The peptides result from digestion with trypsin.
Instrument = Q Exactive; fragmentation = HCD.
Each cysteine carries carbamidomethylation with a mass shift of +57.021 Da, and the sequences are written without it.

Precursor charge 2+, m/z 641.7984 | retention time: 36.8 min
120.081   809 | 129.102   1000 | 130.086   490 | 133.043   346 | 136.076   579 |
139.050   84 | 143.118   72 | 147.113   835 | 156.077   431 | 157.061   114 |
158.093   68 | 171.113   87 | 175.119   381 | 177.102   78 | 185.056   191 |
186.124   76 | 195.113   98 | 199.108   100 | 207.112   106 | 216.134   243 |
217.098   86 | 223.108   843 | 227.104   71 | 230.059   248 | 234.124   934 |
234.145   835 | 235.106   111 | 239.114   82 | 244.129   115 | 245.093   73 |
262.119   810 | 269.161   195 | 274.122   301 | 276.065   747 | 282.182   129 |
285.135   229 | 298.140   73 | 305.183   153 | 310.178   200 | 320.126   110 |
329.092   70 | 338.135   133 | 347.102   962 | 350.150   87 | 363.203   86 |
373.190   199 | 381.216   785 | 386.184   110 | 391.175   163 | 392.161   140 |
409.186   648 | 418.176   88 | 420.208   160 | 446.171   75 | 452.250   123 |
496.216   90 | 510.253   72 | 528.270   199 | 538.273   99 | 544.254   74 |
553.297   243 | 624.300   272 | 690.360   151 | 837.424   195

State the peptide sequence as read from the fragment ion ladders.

A precursor at m/z 641.7984 with charge 2+ means a neutral mass of 1281.582 Da.

The y series goes from the C-terminus, and its starting value is water plus a proton (19.018):
y1 147.113: +128.095 = K
y2 310.178: +163.065 = Y
y3 381.216: +71.038 = A
y4 452.250: +71.034 = A
y5 553.297: +101.047 = T
y6 690.360: +137.063 = H
y7 837.424: +147.064 = F
Spacing between the final y ion and MH+: 445.17 = an open gap

b series read N-terminus first; origin at a proton (1.007):
b2 276.065: +275.058 = a gap that fits C(+57.02) + D (order open)
b3 347.102: +71.037 = A
b4 446.171: +99.069 = V

What the steps support is <gap 275.058>AVFHTAAYK; they leave the rest open.

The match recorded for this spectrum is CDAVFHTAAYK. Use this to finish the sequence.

275.058: C(+57.02)D, 275.058 by calculation
Total: 1281.581 Da calculated, 1281.582 Da from the precursor.

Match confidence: 99%
Peak identities: y_1-H2O (129.102) | b_3 (347.102) | y_1 (147.113) | imm. F (120.081) | y_3 (381.216) | b_2 (276.065) | imm. Y (136.076) | y_1-NH3 (130.086) | a_1 (133.043) | y_5 (553.297) | y_2 (310.178) | y_7 (837.424) | y_6 (690.360) | y_4 (452.250) | int(TAA) (244.129) | int(FHT) (386.184) | a_4 (418.176) | y_3-H2O (363.203) | b_4 (446.171) | b_3-H2O (329.092)